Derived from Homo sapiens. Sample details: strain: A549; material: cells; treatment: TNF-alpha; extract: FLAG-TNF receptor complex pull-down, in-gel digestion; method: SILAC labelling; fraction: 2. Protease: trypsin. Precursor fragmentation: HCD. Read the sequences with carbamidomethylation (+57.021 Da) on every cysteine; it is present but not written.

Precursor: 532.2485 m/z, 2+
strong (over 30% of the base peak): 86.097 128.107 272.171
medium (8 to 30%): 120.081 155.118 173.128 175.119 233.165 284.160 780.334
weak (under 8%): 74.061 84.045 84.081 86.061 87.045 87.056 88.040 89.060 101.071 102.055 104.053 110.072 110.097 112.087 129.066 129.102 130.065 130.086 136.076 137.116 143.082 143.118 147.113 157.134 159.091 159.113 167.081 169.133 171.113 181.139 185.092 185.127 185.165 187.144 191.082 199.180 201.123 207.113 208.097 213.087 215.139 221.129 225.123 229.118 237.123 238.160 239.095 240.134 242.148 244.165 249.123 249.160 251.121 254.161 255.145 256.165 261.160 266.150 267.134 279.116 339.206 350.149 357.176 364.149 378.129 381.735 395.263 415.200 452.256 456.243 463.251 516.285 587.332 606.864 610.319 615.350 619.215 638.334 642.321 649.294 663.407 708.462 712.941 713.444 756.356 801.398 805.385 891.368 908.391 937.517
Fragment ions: 175.119 y1; 272.171 y2; 649.294 y5; 780.334 y6; 908.391 y7; 284.160 b2; 415.200 b3; 254.161 y2-H2O; 255.145 y2-NH3; 891.368 y7-NH3; 266.150 b2-H2O; 267.134 b2-NH3; 128.107 a1; 256.165 a2; 185.092 DP-CO internal; 213.087 DP internal; 251.121 MF-CO internal; 279.116 MF internal; 378.129 FDD internal; 84.045 imm. Q-NH3; 86.097 imm. L/I; 88.040 imm. D; 101.071 imm. Q; 104.053 imm. M; 112.087 imm. R-NH3; 120.081 imm. F
Hits: {"(+42.01)-LQMFDDPR": "98%"}
Mods: acetylation on the N-terminus | Chemical formula: C46H70N12O15S | Calculated mass: 1062.4804 Da | Error: +1.9 ppm | Intensity explained: 60% | From protein: Kinesin-like protein KIF11 (KIF11, P52732) | Protein's organism: Homo sapiens | Observed mass: 1062.482 Da | Residues whose order the peaks leave open: F4-D6